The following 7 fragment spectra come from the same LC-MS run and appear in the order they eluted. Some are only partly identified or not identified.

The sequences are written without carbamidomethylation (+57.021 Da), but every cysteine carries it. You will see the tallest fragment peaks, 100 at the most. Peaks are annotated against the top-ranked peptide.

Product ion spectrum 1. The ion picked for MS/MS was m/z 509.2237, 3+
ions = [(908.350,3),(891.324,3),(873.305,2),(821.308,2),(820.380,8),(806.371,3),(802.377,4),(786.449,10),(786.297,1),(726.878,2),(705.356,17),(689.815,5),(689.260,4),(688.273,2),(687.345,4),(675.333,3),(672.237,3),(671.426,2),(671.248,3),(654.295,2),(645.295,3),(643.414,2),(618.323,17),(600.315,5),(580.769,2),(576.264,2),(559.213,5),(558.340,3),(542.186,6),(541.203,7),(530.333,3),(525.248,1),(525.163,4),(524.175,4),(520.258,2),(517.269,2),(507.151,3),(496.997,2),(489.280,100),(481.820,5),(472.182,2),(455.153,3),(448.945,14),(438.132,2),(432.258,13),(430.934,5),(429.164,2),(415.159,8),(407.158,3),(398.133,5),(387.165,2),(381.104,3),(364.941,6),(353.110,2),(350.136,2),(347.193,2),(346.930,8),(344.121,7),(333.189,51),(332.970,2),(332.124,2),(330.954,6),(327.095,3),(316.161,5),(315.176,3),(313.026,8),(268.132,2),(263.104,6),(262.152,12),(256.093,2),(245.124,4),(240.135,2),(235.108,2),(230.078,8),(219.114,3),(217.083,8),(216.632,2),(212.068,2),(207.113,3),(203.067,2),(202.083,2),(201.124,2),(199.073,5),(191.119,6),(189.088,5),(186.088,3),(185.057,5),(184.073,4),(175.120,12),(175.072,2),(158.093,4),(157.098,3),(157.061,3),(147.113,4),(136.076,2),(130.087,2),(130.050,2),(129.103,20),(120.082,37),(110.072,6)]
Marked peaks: 175.12 (y1 +R), 262.15 (y2 +S), 333.19 (y3 +A), 432.26 (y4 +V), 216.63 (y4++), 489.28 (y5 +G), 618.32 (y6 +E), 705.36 (y7 +S), 820.38 (y8 +D), 230.08 (b2 +NN(+0.98)), 344.12 (b3 +N), 415.16 (b4 +A), 472.18 (b5 +G), 559.21 (b6 +S), 821.31 (b8 +FD), 908.35 (b9 +S), 158.09 (y1-NH3), 245.12 (y2-NH3), 315.18 (y3-H2O), 316.16 (y3-NH3), 600.32 (y6-H2O), 687.35 (y7-H2O), 802.38 (y8-H2O), 212.07 (b2-H2O), 327.10 (b3-NH3), 398.13 (b4-NH3), 455.15 (b5-NH3), 541.20 (b6-H2O), 542.19 (b6-NH3), 688.27 (b7-H2O), 689.26 (b7-NH3), 202.08 (a2), 387.17 (a4), 129.10 (int GV-CO), 157.10 (int GV), 175.07 (int DS-CO), 185.06 (int DS-H2O), 186.09 (int NA), 189.09 (int SE-CO), 199.07 (int SE-H2O), 203.07 (int DS), 207.11 (int SF-CO), 217.08 (int SE), 235.11 (int SF), 263.10 (int FD), 332.12 (int SFD-H2O), 350.14 (int SFD), 407.16 (int GSFD), 120.08 (immonium F)
Proposed sequence: NN(+0.98)NAGSFDSEGVASR
Match probability: 70%
Not ruled out: N(+0.98)NNAGSFDSEGVASR (25%)
Source protein: Protein cordon-bleu (COBL, O75128)

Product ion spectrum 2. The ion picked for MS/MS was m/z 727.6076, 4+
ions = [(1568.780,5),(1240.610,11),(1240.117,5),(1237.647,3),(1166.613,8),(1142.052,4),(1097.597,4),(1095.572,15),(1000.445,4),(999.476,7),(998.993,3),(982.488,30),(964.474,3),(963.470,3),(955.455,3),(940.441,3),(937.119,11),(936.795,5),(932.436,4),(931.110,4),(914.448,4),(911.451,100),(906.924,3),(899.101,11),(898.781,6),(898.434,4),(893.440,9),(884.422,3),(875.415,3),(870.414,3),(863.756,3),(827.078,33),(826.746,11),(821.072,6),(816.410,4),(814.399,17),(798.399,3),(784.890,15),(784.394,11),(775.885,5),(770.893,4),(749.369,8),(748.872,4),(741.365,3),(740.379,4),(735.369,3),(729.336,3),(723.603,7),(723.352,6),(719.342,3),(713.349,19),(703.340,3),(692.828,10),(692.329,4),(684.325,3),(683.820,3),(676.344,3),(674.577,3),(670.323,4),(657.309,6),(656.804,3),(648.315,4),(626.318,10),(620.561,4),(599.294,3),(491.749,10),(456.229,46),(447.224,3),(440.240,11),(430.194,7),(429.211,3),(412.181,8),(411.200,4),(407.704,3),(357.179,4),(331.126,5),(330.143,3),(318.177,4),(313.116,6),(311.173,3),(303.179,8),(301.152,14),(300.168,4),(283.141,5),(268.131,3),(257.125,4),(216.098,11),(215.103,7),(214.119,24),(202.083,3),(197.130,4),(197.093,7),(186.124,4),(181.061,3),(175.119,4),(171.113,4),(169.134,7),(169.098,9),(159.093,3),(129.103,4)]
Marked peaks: 175.12 (y1 +R), 303.18 (y2 +Q), 440.24 (y3 +H), 626.32 (y4 +W), 713.35 (y5 +S), 357.18 (y5++), 814.40 (y6 +T), 407.70 (y6++), 911.45 (y7 +P), 456.23 (y7++), 982.49 (y8 +A), 491.75 (y8++), 1095.57 (y9 +L), 1166.61 (y10 +A), 1237.65 (y11 +A), 676.34 (y12++ +N), 723.35 (y19+++), 1142.05 (y20++ +N(+0.98)), 1240.12 (y22++ +PV), 827.08 (y22+++), 214.12 (b2 +VN), 301.15 (b3 +S), 429.21 (b4 +Q), 657.31 (b12++), 906.92 (b17++), 963.47 (b18++ +L), 998.99 (b19++ +A), 893.44 (y7-H2O), 447.22 (y7-H2O++), 964.47 (y8-H2O), 197.09 (b2-NH3), 283.14 (b3-H2O), 411.20 (b4-H2O), 412.18 (b4-NH3), 186.12 (a2), 169.10 (int AP), 169.13 (int PV-CO), 197.13 (int PV), 202.08 (int NS), 215.10 (int VN(+0.98)), 216.10 (int SQ), 257.13 (int NAA), 330.14 (int NSQ), 684.33 (int PVN(+0.98)EKD), 159.09 (immonium W), 1240.61 (y22++ 13C)
Proposed sequence: VNSQPVN(+0.98)EKDSNDKNAALAPTSWHQR
Match probability: 55%
Not ruled out: VNSQPVNEKDSNDKN(+0.98)AALAPTSWHQR (20%); VNSQPVNEKDSN(+0.98)DKNAALAPTSWHQR (20%)
Source protein: Protein cordon-bleu (COBL, O75128)

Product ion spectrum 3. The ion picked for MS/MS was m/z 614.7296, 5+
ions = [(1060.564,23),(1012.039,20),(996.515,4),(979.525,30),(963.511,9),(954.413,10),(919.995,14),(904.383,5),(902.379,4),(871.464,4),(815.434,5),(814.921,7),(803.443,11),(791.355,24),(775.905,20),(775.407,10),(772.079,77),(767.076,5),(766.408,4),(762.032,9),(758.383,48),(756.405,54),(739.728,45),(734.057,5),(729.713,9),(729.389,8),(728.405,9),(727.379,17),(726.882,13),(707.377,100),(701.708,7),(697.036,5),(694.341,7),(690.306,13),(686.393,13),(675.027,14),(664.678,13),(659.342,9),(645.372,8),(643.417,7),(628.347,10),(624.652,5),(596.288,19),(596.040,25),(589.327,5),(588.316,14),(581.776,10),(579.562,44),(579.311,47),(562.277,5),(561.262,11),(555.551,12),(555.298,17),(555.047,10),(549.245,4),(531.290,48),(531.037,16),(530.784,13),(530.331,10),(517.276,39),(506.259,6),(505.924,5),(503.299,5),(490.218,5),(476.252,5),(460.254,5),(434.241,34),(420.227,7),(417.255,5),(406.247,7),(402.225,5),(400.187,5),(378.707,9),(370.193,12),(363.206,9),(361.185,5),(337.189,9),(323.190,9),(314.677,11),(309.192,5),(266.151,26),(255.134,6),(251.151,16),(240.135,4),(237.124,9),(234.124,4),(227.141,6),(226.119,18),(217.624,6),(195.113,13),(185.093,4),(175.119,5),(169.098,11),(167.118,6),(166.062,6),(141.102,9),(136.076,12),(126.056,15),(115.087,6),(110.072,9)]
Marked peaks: 417.26 (y3 +NRK), 803.44 (y6 +KEE), 402.23 (y6++), 758.38 (y12++), 505.92 (y12+++), 814.92 (y13++ +I), 871.46 (y14++ +L), 920.00 (y15++ +P), 963.51 (y16++ +S), 1012.04 (y17++ +P), 675.03 (y17+++), 1060.56 (y18++ +P), 707.38 (y18+++), 739.73 (y19+++ +P), 772.08 (y20+++ +P), 169.10 (b2 +AP), 240.14 (b3 +A), 337.19 (b4 +P), 434.24 (b5 +P), 531.29 (b6 +P), 628.35 (b7 +P), 756.41 (b8 +Q), 141.10 (a2), 309.19 (a4), 406.25 (a5), 503.30 (a6), 266.15 (int PAP), 363.21 (int PAPP), 420.23 (int PPPQ), 460.25 (int PAPPP), 476.25 (int PPPPS), 517.28 (int PPPPQ), 506.26 (y12+++ 13C)
Proposed sequence: APAPPPPQPPPPSPLIPNRTEDKEENRK
Match probability: 98%
Error: +2.4 ppm
Explained intensity: 48%
Source protein: Protein cordon-bleu (COBL, O75128)

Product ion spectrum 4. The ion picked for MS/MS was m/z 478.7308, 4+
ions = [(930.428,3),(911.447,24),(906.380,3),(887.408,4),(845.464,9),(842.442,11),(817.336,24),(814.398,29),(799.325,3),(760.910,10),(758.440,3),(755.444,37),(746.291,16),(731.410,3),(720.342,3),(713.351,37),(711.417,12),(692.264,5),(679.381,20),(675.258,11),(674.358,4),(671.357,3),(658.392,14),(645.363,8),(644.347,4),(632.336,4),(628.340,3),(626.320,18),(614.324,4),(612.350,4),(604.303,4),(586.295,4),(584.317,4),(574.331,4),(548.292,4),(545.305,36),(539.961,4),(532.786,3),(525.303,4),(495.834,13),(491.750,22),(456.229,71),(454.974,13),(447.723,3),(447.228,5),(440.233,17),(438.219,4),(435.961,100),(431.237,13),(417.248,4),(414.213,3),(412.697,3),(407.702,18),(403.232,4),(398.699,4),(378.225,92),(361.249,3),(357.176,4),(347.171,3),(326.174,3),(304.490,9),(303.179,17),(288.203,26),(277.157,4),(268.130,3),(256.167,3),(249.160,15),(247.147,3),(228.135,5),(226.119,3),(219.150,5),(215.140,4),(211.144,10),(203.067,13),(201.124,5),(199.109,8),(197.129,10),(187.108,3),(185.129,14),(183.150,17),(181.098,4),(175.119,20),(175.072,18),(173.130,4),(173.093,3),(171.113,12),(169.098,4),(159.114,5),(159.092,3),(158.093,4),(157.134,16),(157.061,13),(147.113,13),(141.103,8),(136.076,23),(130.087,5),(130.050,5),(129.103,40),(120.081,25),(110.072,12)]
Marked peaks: 175.12 (y1 +R), 303.18 (y2 +Q), 440.23 (y3 +H), 626.32 (y4 +W), 713.35 (y5 +S), 357.18 (y5++), 814.40 (y6 +T), 407.70 (y6++), 911.45 (y7 +P), 456.23 (y7++), 304.49 (y7+++), 491.75 (y8++ +A), 548.29 (y9++ +L), 203.07 (b2 +DS), 675.26 (b6), 746.29 (b7 +A), 817.34 (b8 +A), 930.43 (b9 +L), 158.09 (y1-NH3), 398.70 (y6-H2O++), 447.23 (y7-H2O++), 447.72 (y7-NH3++), 799.33 (b8-H2O), 175.07 (a2), 256.17 (int AAL), 110.07 (immonium H), 159.09 (immonium W)
Proposed sequence: DSNDKN(+0.98)AALAPTSWHQR
Match probability: 55%
Not ruled out: DSN(+0.98)DKNAALAPTSWHQR (40%)
Source protein: Protein cordon-bleu (COBL, O75128)

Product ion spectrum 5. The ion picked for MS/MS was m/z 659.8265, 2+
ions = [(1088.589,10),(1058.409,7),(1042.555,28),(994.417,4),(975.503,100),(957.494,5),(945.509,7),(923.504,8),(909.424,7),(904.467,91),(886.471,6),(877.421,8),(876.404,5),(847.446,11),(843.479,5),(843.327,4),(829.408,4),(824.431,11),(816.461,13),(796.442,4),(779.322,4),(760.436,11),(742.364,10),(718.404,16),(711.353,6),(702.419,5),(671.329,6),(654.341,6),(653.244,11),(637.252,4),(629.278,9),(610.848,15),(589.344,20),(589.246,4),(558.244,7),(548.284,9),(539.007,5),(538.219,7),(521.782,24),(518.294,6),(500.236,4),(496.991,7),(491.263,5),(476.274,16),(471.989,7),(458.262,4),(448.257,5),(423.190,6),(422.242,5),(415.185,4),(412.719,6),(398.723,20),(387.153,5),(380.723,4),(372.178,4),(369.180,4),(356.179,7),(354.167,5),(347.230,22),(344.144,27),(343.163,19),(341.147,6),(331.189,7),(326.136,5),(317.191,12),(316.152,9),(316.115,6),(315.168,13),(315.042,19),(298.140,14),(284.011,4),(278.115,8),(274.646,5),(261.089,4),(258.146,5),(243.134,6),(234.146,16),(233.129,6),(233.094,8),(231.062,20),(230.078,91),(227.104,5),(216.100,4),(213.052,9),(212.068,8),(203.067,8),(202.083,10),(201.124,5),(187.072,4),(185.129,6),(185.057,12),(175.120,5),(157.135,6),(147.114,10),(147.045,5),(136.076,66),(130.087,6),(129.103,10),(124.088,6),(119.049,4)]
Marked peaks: 147.11 (y1 +K), 234.15 (y2 +S), 347.23 (y3 +L), 476.27 (y4 +E), 718.40 (y6 +EL), 847.45 (y7 +E), 904.47 (y8 +G), 975.50 (y9 +A), 1088.59 (y10 +I), 231.06 (b2 +DN(+0.98)), 344.14 (b3 +I), 415.19 (b4 +A), 129.10 (y1-H2O), 130.09 (y1-NH3), 458.26 (y4-H2O), 957.49 (y9-H2O), 213.05 (b2-H2O), 326.14 (b3-H2O), 203.07 (a2), 316.15 (a3), 316.12 (int GEE), 354.17 (int EEL-H2O), 372.18 (int EEL), 387.15 (int AGEE)
Proposed sequence: DN(+0.98)IAGEELELSK
Match probability: 85%
Not ruled out: DNIAGEELELSK selected as M+1 (10%)
Error: +6.4 ppm
Explained intensity: 36%
Source protein: Protein cordon-bleu (COBL, O75128)

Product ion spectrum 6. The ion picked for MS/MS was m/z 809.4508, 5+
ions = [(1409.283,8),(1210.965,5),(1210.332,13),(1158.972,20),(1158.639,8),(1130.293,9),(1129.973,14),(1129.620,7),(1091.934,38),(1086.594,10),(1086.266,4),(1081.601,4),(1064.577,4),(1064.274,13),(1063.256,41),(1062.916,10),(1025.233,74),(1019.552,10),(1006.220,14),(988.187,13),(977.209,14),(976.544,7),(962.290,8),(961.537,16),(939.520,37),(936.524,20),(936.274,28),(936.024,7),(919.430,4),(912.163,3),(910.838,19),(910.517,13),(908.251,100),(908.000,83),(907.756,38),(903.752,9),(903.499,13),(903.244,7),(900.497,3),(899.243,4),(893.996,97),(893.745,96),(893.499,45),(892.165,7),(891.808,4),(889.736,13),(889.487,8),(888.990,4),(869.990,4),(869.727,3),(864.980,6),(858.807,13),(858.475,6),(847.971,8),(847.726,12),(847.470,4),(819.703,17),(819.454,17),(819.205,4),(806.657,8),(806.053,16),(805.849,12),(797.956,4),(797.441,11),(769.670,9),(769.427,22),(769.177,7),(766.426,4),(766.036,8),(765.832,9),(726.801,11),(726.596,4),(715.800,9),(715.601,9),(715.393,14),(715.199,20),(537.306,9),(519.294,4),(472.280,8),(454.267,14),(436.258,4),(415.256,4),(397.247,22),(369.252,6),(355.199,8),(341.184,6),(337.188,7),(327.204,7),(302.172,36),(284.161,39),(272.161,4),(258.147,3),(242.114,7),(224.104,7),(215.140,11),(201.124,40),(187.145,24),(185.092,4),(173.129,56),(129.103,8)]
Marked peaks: 1086.59 (y20++), 858.48 (y24+++), 939.52 (y27+++ +SGV), 977.21 (y28+++ +I), 1006.22 (y29+++ +S), 1025.23 (y30+++ +G), 1062.92 (y31+++ +L), 1091.93 (y32+++ +S), 1129.62 (y33+++ +L), 1158.64 (y34+++ +S), 201.12 (b2 +SL), 302.17 (b3 +T), 415.26 (b4 +L), 472.28 (b5 +G), 936.02 (b20++), 129.10 (y1-H2O), 819.45 (y16-H2O++), 284.16 (b3-H2O), 397.25 (b4-H2O), 454.27 (b5-H2O), 173.13 (a2), 805.85 (parent-NH3^5), 224.10 (int GPS-H2O), 242.11 (int GPS), 258.15 (int SLG), 272.16 (int TLG), 355.20 (int LGPS), 806.05 (parent-NH3^5 13C), 858.81 (y24+++ 13C), 936.52 (b20++ 13C), 1063.26 (y31+++ 13C), 1158.97 (y34+++ 13C)
Proposed sequence: SLTLGPSLSLGSISGVSVKSEMKKRRAPPPPGSGPPVQDK selected as M+1
Match probability: 90%
Explained intensity: 38%
Source protein: Protein cordon-bleu (COBL, O75128)

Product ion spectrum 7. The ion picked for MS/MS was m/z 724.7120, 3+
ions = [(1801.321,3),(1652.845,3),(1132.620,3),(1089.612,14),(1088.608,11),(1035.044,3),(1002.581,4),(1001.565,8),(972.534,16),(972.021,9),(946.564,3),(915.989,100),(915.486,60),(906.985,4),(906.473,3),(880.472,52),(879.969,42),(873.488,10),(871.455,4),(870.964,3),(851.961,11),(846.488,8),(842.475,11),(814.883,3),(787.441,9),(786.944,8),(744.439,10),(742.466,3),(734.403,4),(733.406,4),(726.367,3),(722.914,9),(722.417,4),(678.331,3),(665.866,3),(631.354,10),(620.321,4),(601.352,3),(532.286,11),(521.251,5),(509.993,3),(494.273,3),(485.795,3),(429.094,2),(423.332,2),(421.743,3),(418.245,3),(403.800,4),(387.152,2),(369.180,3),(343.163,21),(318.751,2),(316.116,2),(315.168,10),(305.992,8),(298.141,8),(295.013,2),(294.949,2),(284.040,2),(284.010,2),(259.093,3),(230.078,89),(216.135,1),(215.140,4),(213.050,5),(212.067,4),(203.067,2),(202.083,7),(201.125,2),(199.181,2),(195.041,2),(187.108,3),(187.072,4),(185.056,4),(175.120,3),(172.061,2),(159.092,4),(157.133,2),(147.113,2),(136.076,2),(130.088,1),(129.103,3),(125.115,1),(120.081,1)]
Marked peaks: 147.11 (y1 +K), 873.49 (y8), 1088.61 (y10 +SK), 601.35 (y11++ +L), 665.87 (y12++ +E), 722.42 (y13++ +L), 786.94 (y14++ +E), 879.97 (y16++ +GE), 915.49 (y17++ +A), 972.02 (y18++ +I), 230.08 (b2 +DN), 343.16 (b3 +I), 129.10 (y1-H2O), 130.09 (y1-NH3), 842.48 (y15-H2O++), 870.96 (y16-H2O++), 871.46 (y16-NH3++), 906.47 (y17-H2O++), 906.99 (y17-NH3++), 212.07 (b2-H2O), 213.05 (b2-NH3), 202.08 (a2), 315.17 (a3), 787.44 (y14++ 13C), 880.47 (y16++ 13C), 915.99 (y17++ 13C), 1089.61 (y10 13C)
Proposed sequence: DNIAGEELELSKSLNELGIK
Match probability: 90%
Error: -8.3 ppm
Explained intensity: 68%
Source protein: Protein cordon-bleu (COBL, O75128)

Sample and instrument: The sample under study is from Homo sapiens. Protease for the digest: trypsin. Fragmented by HCD.